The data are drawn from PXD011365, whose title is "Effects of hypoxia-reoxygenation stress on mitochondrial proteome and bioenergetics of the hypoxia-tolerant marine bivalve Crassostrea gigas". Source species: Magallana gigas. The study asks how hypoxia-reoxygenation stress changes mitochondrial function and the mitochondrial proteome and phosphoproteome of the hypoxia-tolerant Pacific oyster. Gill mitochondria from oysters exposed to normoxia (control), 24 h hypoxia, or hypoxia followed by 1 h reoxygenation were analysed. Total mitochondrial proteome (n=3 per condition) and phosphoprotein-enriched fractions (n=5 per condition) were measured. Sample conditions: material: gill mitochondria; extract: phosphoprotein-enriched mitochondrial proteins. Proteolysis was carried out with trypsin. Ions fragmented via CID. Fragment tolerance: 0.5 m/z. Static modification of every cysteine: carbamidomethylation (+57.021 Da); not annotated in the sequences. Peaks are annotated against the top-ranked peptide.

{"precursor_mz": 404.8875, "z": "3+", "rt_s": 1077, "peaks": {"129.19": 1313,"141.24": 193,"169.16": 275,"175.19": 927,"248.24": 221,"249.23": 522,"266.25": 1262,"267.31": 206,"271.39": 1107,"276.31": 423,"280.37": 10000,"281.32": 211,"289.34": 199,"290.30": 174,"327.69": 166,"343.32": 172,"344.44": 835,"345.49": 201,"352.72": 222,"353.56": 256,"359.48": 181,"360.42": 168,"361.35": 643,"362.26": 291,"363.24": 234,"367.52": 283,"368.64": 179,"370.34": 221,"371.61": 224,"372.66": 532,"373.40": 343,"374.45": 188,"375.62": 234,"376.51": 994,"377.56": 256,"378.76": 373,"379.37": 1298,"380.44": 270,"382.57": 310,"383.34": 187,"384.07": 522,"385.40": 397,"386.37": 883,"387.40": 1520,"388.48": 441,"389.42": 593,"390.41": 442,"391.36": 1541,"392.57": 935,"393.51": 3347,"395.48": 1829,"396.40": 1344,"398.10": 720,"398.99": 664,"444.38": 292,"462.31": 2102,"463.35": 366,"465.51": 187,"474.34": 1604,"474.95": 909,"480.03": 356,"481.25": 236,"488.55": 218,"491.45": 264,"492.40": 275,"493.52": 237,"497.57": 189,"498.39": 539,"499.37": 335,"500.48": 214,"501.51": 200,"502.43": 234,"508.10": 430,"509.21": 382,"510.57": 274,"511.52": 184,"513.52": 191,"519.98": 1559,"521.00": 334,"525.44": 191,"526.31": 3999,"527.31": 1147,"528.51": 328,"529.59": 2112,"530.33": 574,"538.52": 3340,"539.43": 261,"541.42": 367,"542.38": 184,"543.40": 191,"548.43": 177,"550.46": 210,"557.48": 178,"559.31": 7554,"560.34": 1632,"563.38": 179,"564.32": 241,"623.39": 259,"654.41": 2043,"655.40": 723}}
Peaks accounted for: y(1) +R = 175.19, y(3) +TD = 391.36, y(4) +A = 462.31, y(5) +P = 559.31, y(5)^2 = 280.37, y(6)^2 +K = 344.44, y(8)^2 +IF = 474.34, y(9)^2 +Q = 538.52, b(2) +HQ = 266.25, b(3) +I = 379.37, b(4) +F = 526.31, b(5) +K = 654.41, b(6)^2 +P = 376.51, b(9)^2 +ATD = 519.98, y(5)-H2O^2 = 271.39, b(3) M+1 = 380.44, y(4) M+1 = 463.35, b(4) M+1 = 527.31, y(5) M+1 = 560.34, b(5) M+1 = 655.40
Possible identities:
* HQIFKPATDR | almost certain
Elemental formula: C54H85N17O15
Calculated monoisotopic mass: 1211.6411 Da
Cleavages seen: 8 of 9
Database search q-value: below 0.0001
Protein: Small ribosomal subunit protein mS31 (A0A8W8JDX6)
Organism: Magallana gigas